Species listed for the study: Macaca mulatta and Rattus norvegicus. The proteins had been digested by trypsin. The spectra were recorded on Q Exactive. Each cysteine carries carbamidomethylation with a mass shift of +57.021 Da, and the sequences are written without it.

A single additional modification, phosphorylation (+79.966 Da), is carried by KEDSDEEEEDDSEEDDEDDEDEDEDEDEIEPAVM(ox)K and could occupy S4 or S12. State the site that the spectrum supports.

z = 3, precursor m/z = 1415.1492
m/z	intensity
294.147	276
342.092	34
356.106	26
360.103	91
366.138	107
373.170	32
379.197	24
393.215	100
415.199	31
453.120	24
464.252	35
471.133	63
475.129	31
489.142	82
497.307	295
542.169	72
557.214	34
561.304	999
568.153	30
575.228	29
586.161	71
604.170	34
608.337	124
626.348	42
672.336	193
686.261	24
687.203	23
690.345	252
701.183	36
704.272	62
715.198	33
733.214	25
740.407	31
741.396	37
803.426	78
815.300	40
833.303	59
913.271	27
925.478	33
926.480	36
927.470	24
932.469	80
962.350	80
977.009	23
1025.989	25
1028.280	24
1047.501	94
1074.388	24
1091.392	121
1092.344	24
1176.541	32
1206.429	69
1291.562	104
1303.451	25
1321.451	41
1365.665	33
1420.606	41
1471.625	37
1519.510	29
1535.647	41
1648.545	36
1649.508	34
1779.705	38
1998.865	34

b8 at 962.350, b9 at 1091.392 and b10 at 1206.429 will fit S12 but will not fit S4. It is on S12, making the peptide KEDSDEEEEDDS(ph)EEDDEDDEDEDEDEDEIEPAVM(ox)K.

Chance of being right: 99%
Labelled peaks: 561.304: y5 | 497.307: y5-CH4SO | 294.147: y2 | 690.345: y6 | 672.336: y6-H2O | 1091.392: b9 | 1291.562: y11 | 393.215: y3 | 1047.501: y9 | 360.103: internal-EDD | 489.142: internal-EEDD | 962.350: b8 | 932.469: y8 | 803.426: y7 | 1206.429: b10 | 704.272: b6 | 833.303: b7 | 626.348: y6-CH4SO | 1420.606: y12 | 1321.451: b11 | 1535.647: y13 | 815.300: b7-H2O | 1779.705: y15 | 1648.545: b14-H3PO4 | 464.252: y4 | 557.214: b5-H2O | 342.092: internal-EDD-H2O | 1176.541: y10 | 373.170: b3 | 475.129: internal-DDED | 415.199: internal-PAVM(ox) | 575.228: b5 | 1519.510: y25(2+) | 1303.451: b11-H2O | 686.261: b6-H2O